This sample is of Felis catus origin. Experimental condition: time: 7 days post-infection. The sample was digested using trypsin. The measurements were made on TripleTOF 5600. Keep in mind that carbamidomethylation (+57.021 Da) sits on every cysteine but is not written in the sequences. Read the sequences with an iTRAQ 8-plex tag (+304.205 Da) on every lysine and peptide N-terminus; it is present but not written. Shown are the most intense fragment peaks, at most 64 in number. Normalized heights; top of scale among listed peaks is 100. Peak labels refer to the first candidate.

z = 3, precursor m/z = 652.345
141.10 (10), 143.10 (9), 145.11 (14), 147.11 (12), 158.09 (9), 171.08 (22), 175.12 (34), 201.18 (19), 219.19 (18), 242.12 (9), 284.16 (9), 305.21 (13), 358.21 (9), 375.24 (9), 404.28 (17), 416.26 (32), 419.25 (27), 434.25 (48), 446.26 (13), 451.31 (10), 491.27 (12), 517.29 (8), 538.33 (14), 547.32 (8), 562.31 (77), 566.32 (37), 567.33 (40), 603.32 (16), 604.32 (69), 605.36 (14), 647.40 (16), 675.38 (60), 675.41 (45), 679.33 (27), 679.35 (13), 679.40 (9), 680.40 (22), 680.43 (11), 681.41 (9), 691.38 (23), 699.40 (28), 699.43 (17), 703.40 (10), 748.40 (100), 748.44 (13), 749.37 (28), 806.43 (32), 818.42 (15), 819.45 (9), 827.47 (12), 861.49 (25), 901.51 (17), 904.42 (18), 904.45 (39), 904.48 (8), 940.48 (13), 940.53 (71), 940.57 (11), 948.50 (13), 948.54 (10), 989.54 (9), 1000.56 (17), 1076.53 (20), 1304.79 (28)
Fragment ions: [(175.12, "y1 +R"), (375.24, "y3 +SL"), (446.26, "y4 +A"), (547.32, "y5 +T"), (691.38, "y7 +SG"), (748.40, "y8 +G"), (861.49, "y9 +L"), (948.50, "y10 +S"), (434.25, "b1 +E"), (562.31, "b2 +Q"), (675.41, "b3 +L"), (806.43, "b4 +M"), (158.09, "y1-17"), (358.21, "y3-17"), (1076.53, "b7-18"), (647.40, "a3")]
Plausible peptides:
1. EQLMNSSLGSGTASLR: 99%
Modifications: only the fixed ones; Chemical formula: C73[13C]7H139N24[15N]O29S; Calculated monoisotopic mass: 1954.0096 Da; Backbone bonds with an ion: 12 of 15; Order taken from the database: N5-S6, S10-G11, S14-L15